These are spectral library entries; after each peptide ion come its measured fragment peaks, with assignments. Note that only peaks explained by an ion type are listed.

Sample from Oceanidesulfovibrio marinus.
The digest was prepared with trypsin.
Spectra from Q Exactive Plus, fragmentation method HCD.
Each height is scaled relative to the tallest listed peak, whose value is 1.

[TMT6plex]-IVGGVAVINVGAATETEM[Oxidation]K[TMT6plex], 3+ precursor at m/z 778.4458
> 214.118|0.114 = internal VGG
> 228.134|0.350 = internal GVA
> 230.170|0.367 = cleaved tag
> 271.139|0.113 = internal NVG
> 327.202|0.085 = internal VIN
> 343.253|0.092 = b1
> 376.275|0.454 = y1
> 523.310|0.235 = y2
> 588.354|0.098 = y3-CH4SO
> 652.354|0.144 = y3
> 655.434|0.269 = b5
> 689.403|0.172 = y4-CH4SO
> 726.471|0.869 = b6
> 753.400|0.314 = y4
> 818.443|0.106 = y5-CH4SO
> 825.539|1.000 = b7
> 882.443|0.153 = y5
> 919.495|0.167 = y6-CH4SO
> 938.624|0.242 = b8
> 983.490|0.246 = y6
> 1052.666|0.210 = b9
> 1054.524|0.142 = y7
> 1118.588|0.205 = y9-CH4SO
> 1151.734|0.085 = b10
> 1182.587|0.249 = y9
Posterior probability: 0.99

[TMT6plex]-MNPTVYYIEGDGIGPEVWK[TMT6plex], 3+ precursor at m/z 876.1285
> 136.076|1.000 = immonium Y
> 155.081|0.213 = internal GP
> 227.102|0.191 = internal PE
> 230.077|0.111 = internal GDG
> 230.170|0.213 = cleaved tag
> 243.134|0.113 = internal IE
> 284.124|0.255 = internal GPE
> 326.169|0.091 = internal PEV
> 327.133|0.092 = internal YY
> 376.275|0.732 = y1
> 444.262|0.171 = y5^2
> 475.253|0.151 = b2
> 549.315|0.768 = y8-NH3^2
> 562.354|0.899 = y2
> 661.423|0.276 = y3
> 673.353|0.130 = b4
> 772.421|0.602 = b5
> 887.518|0.461 = y5
> 935.485|0.524 = b6
> 944.539|0.883 = y6
> 1097.623|0.260 = y8-NH3
> 1098.549|0.290 = b7
> 1211.634|0.158 = b8
> 1340.677|0.111 = b9
> 1341.676|0.143 = b9+i
> 1342.680|0.148 = b9+2i
Posterior probability: 0.99

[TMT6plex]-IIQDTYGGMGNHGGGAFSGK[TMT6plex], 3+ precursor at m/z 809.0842
> 104.053|0.102 = immonium M
> 110.071|0.801 = immonium H
> 136.075|0.303 = immonium Y
> 230.170|0.925 = cleaved tag
> 315.259|0.187 = a1
> 343.253|0.466 = b1
> 376.274|0.318 = y1
> 433.297|0.250 = y2
> 456.337|0.200 = b2
> 520.328|0.409 = y3
> 523.782|0.538 = y9^2
> 584.397|0.140 = b3
> 609.313|0.126 = y11^2
> 667.397|0.395 = y4
> 699.424|0.306 = b4
> 738.437|0.155 = y5
> 758.871|0.234 = b12^2
> 759.375|0.270 = b12^2+i
> 787.382|0.251 = b13^2
> 795.462|0.140 = y6
> 803.083|0.234 = precursor-H2O^3
> 803.410|0.646 = precursor-NH3^3
> 815.897|0.145 = b14^2
> 844.402|0.152 = b15^2
> 852.476|0.365 = y7
> 879.924|0.215 = b16^2
> 909.497|1.000 = y8
> 963.531|0.186 = b6
> 1046.557|0.103 = y9
> 1077.577|0.182 = b8
> 1379.685|0.268 = b11
Posterior probability: 0.99

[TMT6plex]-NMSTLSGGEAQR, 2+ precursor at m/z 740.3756
> 112.087|0.104 = immonium R-NH3
> 158.093|0.190 = y1-NH3
> 175.119|1.000 = y1
> 187.071|0.075 = internal GE
> 200.103|0.092 = internal AQ
> 230.170|0.762 = cleaved tag
> 244.092|0.075 = internal GGE
> 286.151|0.223 = y2-NH3
> 303.177|0.090 = y2
> 316.218|0.138 = a1
> 344.213|0.689 = b1
> 357.188|0.217 = y3-NH3
> 374.214|0.723 = y3
> 447.258|0.189 = a2
> 475.253|0.436 = b2
> 562.287|0.257 = b3
> 617.295|0.128 = y6
> 663.330|0.283 = b4
> 704.332|0.336 = y7
> 731.371|0.638 = precursor-H2O^2
> 731.865|0.979 = precursor-NH3^2
> 776.416|0.380 = b5
> 817.416|0.139 = y8
> 863.451|0.230 = b6
> 918.464|0.191 = y9
> 920.470|0.094 = b7
> 977.494|0.158 = b8
> 1005.496|0.435 = y10
> 1078.541|0.091 = a9
> 1106.533|0.450 = b9
> 1136.535|0.266 = y11
> 1177.578|0.222 = b10
> 1305.622|0.157 = b11
Posterior probability: 0.99